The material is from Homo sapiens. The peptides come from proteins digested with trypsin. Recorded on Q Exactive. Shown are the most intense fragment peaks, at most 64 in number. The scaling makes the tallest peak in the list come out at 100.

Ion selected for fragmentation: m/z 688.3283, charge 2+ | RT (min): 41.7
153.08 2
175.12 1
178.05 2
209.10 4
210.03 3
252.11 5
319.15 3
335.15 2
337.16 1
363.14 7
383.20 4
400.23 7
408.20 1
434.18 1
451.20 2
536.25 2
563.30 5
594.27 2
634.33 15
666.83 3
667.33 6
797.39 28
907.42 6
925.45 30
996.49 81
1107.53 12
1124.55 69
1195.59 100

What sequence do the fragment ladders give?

The 2+ precursor at m/z 688.3283 corresponds to a neutral mass of 1374.642 Da.

Starting from water plus a proton (19.018), the y series reads from the C-terminus:
y1 175.12: +156.10 = R
y 400.23: +225.11 = a gap, perhaps P + Q
y 563.30: +163.07 = Y
y 634.33: +71.03 = A
y 797.39: +163.06 = Y
y 925.45: +128.06 = Q
y 996.49: +71.04 = A
y 1124.55: +128.06 = Q
y 1195.59: +71.04 = A
Remainder from the last y ion to MH+: 180.06 = H with the terminal +43.01

b series, read from the N-terminus, beginning at a proton (1.007):
b2 252.11: +251.10 = a gap, perhaps H + N
b4 451.20: +199.09 = a gap, perhaps A + Q

The steps fix (+43.01)-HAQAQYAY<225.11>R, where a mass stands for residues that they leave open.

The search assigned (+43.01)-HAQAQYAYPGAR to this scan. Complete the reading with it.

PGA weighs 225.111, for the gap of 225.11.
The whole peptide comes to 1374.643 Da, against 1374.642 measured.

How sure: probable, 85%
Peak identities: 153.08: a1, 175.12: y1, 252.11: b2, 363.14: b3-17, 383.20: y4-17, 400.23: y4, 434.18: b4-17, 451.20: b4, 563.30: y5, 634.33: y6, 797.39: y7, 925.45: y8, 996.49: y9, 1107.53: y10-17, 1124.55: y10, 1195.59: y11